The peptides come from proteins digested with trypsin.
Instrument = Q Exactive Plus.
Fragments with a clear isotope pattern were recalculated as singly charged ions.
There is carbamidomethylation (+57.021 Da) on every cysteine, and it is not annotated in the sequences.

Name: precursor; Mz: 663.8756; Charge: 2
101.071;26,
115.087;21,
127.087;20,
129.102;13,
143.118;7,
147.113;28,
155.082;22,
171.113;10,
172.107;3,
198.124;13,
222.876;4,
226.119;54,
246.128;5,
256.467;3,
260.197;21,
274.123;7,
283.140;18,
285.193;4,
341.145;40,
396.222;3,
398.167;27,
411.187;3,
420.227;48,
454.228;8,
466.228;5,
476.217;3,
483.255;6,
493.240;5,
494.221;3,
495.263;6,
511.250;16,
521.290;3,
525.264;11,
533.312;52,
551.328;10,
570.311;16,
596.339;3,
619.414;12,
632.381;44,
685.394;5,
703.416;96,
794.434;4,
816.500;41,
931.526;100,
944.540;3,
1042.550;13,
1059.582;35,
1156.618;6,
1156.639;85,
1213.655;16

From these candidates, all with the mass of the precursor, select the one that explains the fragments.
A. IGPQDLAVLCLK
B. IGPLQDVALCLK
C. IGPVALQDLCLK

Final answer: A, IGPQDLAVLCLK.

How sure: very high, 99%
Fragment annotation: 101.071: immonium Q; 127.087: internal-GP-CO; 129.102: y1-H2O; 143.118: a2; 147.113: y1; 155.082: internal-GP; 171.113: b2; 198.124: internal-PQ-CO; 226.119: internal-PQ; 246.128: internal-LC-CO; 260.197: y2; 274.123: internal-LC; 283.140: internal-GPQ; 341.145: internal-PQD; 396.222: b4; 398.167: internal-GPQD; 420.227: y3; 454.228: internal-PQDL; 483.255: a5; 493.240: b5-H2O; 494.221: b5-NH3; 511.250: b5; 521.290: y9-H2O^2+; 525.264: internal-PQDLA; 533.312: y4; 570.311: y10-NH3^2+; 632.381: y5; 703.416: y6; 794.434: b8; 816.500: y7; 931.526: y8; 1042.550: y9-NH3; 1059.582: y9; 1156.639: y10; 1213.655: y11